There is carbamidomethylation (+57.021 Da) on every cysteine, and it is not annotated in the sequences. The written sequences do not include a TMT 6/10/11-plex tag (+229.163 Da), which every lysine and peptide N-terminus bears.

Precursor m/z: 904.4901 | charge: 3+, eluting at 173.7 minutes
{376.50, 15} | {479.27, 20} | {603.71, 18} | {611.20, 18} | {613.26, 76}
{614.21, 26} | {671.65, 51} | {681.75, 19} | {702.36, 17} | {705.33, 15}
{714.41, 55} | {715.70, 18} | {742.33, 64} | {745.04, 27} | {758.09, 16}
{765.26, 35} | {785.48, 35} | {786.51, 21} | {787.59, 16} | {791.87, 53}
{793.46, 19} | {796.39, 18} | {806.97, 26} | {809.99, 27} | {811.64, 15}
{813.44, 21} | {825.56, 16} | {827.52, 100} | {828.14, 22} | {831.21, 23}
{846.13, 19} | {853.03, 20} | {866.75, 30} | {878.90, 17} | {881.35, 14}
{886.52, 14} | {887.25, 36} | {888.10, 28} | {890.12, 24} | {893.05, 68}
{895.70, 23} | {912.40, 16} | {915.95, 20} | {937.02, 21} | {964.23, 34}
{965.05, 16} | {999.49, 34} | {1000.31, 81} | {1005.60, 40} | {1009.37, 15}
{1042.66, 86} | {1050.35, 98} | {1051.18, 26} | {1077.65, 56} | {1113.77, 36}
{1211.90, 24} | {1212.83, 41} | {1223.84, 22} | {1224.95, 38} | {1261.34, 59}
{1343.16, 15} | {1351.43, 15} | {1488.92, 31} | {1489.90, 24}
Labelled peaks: y5 = 613.26 | y6 = 714.41 | y7 = 785.48 | y11 = 1223.84 | y18^2+ = 1005.60 | b4 = 702.36 | b6 = 912.40 | b11^2+ = 745.04 | b12^2+ = 793.46 | b15^2+ = 964.23 | b17^2+ = 1050.35 | b20^2+ = 1212.83 | b7 or b16^2+ = 999.49 | y5 isotope = 614.21 | y7 isotope = 786.51
Putative peptide: LM(+15.99)PDPLSLNDFPIDIATPVEIR
Assignment confidence: 0.90
Competing matches: none in contention
Modifications: oxidation on M2 | Elemental formula: C120[13C]4H200N27[15N]O37S | Monoisotopic mass: 2710.4454 Da | Matched intensity: 27% | Measured neutral mass: 2710.448 Da

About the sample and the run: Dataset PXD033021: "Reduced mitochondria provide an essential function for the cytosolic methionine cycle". Organism(s): Paratrimastix pyriformis. Sample conditions: material: cells; tmt channels: differential centrifugation subcellular fractions (LOPIT). Proteolytic enzyme: trypsin. Peptides were fragmented with CID and the spectra were recorded on Orbitrap Fusion. The fragment scans are low resolution (about ±0.5 m/z).